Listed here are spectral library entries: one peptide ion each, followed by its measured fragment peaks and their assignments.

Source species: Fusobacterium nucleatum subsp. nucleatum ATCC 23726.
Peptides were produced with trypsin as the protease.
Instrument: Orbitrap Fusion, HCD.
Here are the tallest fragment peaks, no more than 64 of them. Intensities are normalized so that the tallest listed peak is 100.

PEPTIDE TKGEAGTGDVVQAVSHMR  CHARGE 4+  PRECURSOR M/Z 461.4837
530.252 <100>(y4) 700.358 <93>(y6) 234.145 <69> 828.416 <64>(y7) 629.320 <61>(y5)
405.707 <34>(y7-H2O²⁺) 406.202 <33>(y7-NH3²⁺) 157.134 <32> 175.119 <31>(y1) 199.181 <30>
306.160 <28>(y2) 443.221 <26>(y3) 811.391 <25>(y7-NH3) 228.135 <24>(int. VQ) 147.113 <24>
927.484 <22>(y8) 799.360 <22>(b9-H2O) 187.108 <21>(int. VS) 625.285 <20> 648.322 <19>
244.166 <18> 738.368 <17> 225.099 <16>(int. SH) 898.427 <15>(b10-H2O) 171.149 <14>
159.077 <14>(int. GT) 265.630 <14>(y4²⁺) 187.072 <13>(int. GE) 204.135 <13> 384.153 <13>
216.135 <13> 817.370 <13>(b9) 272.125 <13>(int. GDV) 230.150 <13>(b2) 185.129 <11>
227.176 <11> 313.115 <11> 836.463 <11> 423.225 <10> 347.230 <10>
544.273 <10>(b6) 765.426 <10> 305.183 <10> 299.172 <10>(int. VQA) 306.109 <10>
538.252 <10> 233.165 <10> 215.103 <10>(int. DV) 795.387 <10> 173.457 <9>
211.108 <9> 533.293 <9> 702.355 <9> 570.218 <9> 289.134 <9>(y2-NH3)
513.225 <8>(y4-NH3) 235.108 <8> 300.162 <8> 222.113 <8>(y3²⁺) 315.165 <8>(y5²⁺)
426.195 <8>(y3-NH3) 226.119 <8> 269.161 <8>(b3-H2O) 172.108 <8>
Estimated probability: 99%

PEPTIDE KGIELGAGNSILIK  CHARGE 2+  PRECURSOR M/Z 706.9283
247.145 <100> 954.477 <93> 129.102 <76>(y1-H2O) 219.150 <60> 1053.546 <60>
147.113 <55>(y1) 927.492 <45>(b10) 641.313 <44> 332.198 <44> 883.440 <43>
754.398 <42> 643.379 <38> 219.113 <37> 360.229 <36> 1040.575 <35>(b11)
251.103 <34> 260.197 <30>(y2) 464.250 <26>(b10²⁺) 872.522 <26>(y9) 130.086 <26>(y1-NH3)
772.332 <25> 185.165 <24> 1153.659 <24>(b12) 754.320 <24> 240.135 <23>
416.299 <23> 375.225 <21> 714.416 <21> 909.480 <20>(b10-H2O) 1166.629 <19>
258.145 <19> 200.140 <18> 213.160 <17> 373.282 <17>(y3) 455.244 <17>(b10-H2O²⁺)
300.156 <17>(int. GIE) 143.118 <17> 985.606 <16>(y10) 369.178 <15> 276.156 <15>
451.198 <15> 136.076 <15> 299.208 <14>(b3) 171.113 <13> 542.241 <13>
541.336 <13>(b5) 428.251 <13>(b4) 377.664 <13> 431.266 <13> 554.281 <13>
233.165 <12> 840.460 <12>(b9) 827.501 <12> 732.446 <12> 288.120 <12>
261.160 <11> 191.118 <11> 671.283 <11> 960.558 <11> 497.273 <11>
279.098 <11> 1114.647 <11>(y11) 726.417 <10>(b8) 525.214 <10>
Estimated probability: 99%

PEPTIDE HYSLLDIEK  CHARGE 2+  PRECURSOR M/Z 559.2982
110.071 <100>(imm. H) 301.130 <70>(b2) 273.135 <70>(a2) 729.358 <49>(b6) 934.443 <45>
771.380 <37> 147.113 <33>(y1) 258.145 <32>(y2-H2O) 129.102 <29>(y1-H2O) 201.124 <27>(int. SL)
130.086 <25>(y1-NH3) 186.087 <25> 817.471 <22>(y7) 429.235 <22>(int. SLLD) 187.144 <22>
276.156 <22>(y2) 136.076 <21>(imm. Y) 684.347 <19> 169.061 <18> 389.240 <17>(y3)
228.113 <15> 504.268 <14>(y4) 501.247 <13>(b4) 980.531 <13>(y8) 340.141 <12>
342.203 <12>(int. LLD) 388.162 <12>(b3) 175.119 <11> 711.347 <10>(b6-H2O) 240.135 <10>
346.177 <10>(int. YSL-H2O) 526.278 <10> 614.331 <10>(b5) 597.315 <9> 215.139 <9>(int. IE-CO)
550.317 <9> 901.508 <9> 483.236 <8>(b4-H2O) 173.129 <8>(int. SL-CO) 617.351 <8>(y5)
592.299 <8> 120.081 <7> 255.146 <7> 842.441 <6>(b7) 129.066 <6>
539.306 <6> 314.208 <6>(int. SLL) 138.066 <6> 411.225 <6> 158.093 <6>
379.209 <6> 370.152 <6>(b3-H2O) 251.103 <5>(int. YS) 326.172 <5> 385.220 <5>
364.187 <5>(int. YSL) 152.034 <5> 200.140 <5> 185.165 <5> 243.134 <5>(int. IE)
173.449 <5> 730.437 <5>(y6) 256.108 <4> 814.447 <4>(a7)
Estimated probability: 99%